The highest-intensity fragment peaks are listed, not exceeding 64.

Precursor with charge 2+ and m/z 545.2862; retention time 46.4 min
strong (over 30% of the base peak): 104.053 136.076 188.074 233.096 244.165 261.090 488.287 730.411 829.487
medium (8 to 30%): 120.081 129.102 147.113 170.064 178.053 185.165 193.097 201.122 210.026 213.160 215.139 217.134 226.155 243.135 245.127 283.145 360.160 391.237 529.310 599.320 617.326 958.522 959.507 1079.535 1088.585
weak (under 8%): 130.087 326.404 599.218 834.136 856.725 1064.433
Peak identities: y1+ = 147.113; y2+ = 244.165; y3+ = 391.237; y4+ = 488.287; y5+ = 617.326; y6+ = 730.411; y7+ = 829.487; y8+ = 958.522; b2+ = 261.090; b3+ = 360.160; y1-H2O+ = 129.102; y1-NH3+ = 130.087; y2-H2O+ = 226.155; y5-H2O+ = 599.320; a2+ = 233.096; internal VI-CO = 185.165; internal VI = 213.160; internal IE-CO = 215.139; internal PF-CO = 217.134; internal IE = 243.135; internal PF = 245.127; imm. M = 104.053; imm. F = 120.081
Interpretation: MEVIEPFPK (99%)
Calculated monoisotopic mass: 1088.5576 Da
Mass error: +0.2 ppm
Share of listed intensity explained: 77%
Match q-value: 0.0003

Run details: The proteins were cleaved with trypsin. Setup: Q Exactive, HCD.